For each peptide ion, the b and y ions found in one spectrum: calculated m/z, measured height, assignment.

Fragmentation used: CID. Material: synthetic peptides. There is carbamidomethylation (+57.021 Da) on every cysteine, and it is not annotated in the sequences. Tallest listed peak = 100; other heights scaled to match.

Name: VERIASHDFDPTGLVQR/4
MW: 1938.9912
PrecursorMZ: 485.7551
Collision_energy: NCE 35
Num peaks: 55
152.092 1 y2^2+
175.119 4 y1
193.113 1 b3^2+
201.627 13 y3^2+
229.118 1 b2
258.169 7 y4^2+
265.149 1 b7^3+
285.174 3 b5^2+
286.679 20 y5^2+
303.178 45 y2
303.491 45 b8^3+
328.690 1 b6^2+
337.203 1 y6^2+
385.219 7 b3
385.730 7 y7^2+
390.856 2 b10^3+
397.219 7 b7^2+
402.246 100 y3
423.207 17 b11^3+
428.883 4 y11^3+
443.243 1 y8^2+
454.733 9 b8^2+
456.890 48 b12^3+
475.897 4 b13^3+
498.303 5 b4
513.591 28 b14^3+
515.330 15 y4
519.267 1 y14^3+
528.267 2 b9^2+
546.614 39 b15^3+
569.341 3 b5
571.301 2 y15^3+
572.352 33 y5
574.291 4 y10^2+
585.781 44 b10^2+
589.300 3 b16^3+
614.315 2 y16^3+
634.307 11 b11^2+
642.820 3 y11^2+
656.373 6 b6
673.399 1 y6
684.831 47 b12^2+
686.336 11 y12^2+
713.341 95 b13^2+
769.884 30 b14^2+
770.452 30 y7
793.432 1 b7
819.418 1 b15^2+
856.447 1 y15^2+
883.447 1 b16^2+
885.479 1 y8
908.458 1 b8
1032.547 1 y9
1055.527 1 b9
1170.554 3 b10

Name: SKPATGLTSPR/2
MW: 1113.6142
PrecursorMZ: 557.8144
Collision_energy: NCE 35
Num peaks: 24
175.119 1 y1
216.134 17 b2
271.650 1 b6^2+
272.172 1 y2
313.187 1 b3
359.204 2 y3
366.206 1 y7^2+
384.224 1 b4
422.232 1 b9^2+
450.251 42 y9^2+
460.251 4 y4
470.759 1 b10^2+
485.272 1 b5
514.298 2 y10^2+
542.293 1 b6
573.336 1 y5
630.357 7 y6
655.377 1 b7
731.405 7 y7
756.425 1 b8
802.442 3 y8
843.457 1 b9
899.495 100 y9
940.510 1 b10

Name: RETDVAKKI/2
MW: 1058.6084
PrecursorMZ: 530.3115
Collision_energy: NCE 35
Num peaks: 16
260.197 28 y2
286.151 1 b2
301.151 1 b5^2+
336.669 1 b6^2+
387.199 1 b3
388.292 5 y3
400.717 1 b7^2+
459.329 3 y4
464.764 100 b8^2+
502.226 32 b4
558.397 14 y5
601.294 7 b5
672.331 31 b6
673.424 7 y6
774.472 1 y7
800.426 90 b7

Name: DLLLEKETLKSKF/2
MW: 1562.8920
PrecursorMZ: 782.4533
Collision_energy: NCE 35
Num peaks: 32
229.118 4 b2
294.181 4 y2
342.202 15 b3
362.224 1 y6^2+
381.213 10 y3
421.237 1 b7^2+
455.286 5 b4
490.792 1 y8^2+
509.308 10 y4
528.303 1 b9^2+
555.314 1 y9^2+
584.329 7 b5
592.350 1 b10^2+
611.856 13 y10^2+
622.392 6 y5
635.866 25 b11^2+
668.398 16 y11^2+
699.914 100 b12^2+
712.424 2 b6
723.440 10 y6
724.940 30 y12^2+
841.467 10 b7
852.483 15 y7
942.514 9 b8
980.578 20 y8
1055.598 21 b9
1109.620 20 y9
1183.693 17 b10
1222.704 11 y10
1270.725 8 b11
1335.788 2 y11
1398.820 1 b12

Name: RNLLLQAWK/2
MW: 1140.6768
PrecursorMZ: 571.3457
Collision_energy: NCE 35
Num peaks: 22
249.163 1 b4^2+
271.151 1 b2
305.705 2 b5^2+
323.190 1 y5^2+
333.192 24 y2
369.735 4 b6^2+
384.235 2 b3
404.229 18 y3
405.253 9 b7^2+
436.274 1 y7^2+
493.295 2 y8^2+
497.319 18 b4
498.293 13 b8^2+
532.288 10 y4
610.404 23 b5
645.372 9 y5
738.462 38 b6
758.456 3 y6
809.499 100 b7
871.540 2 y7
985.583 4 y8
995.578 50 b8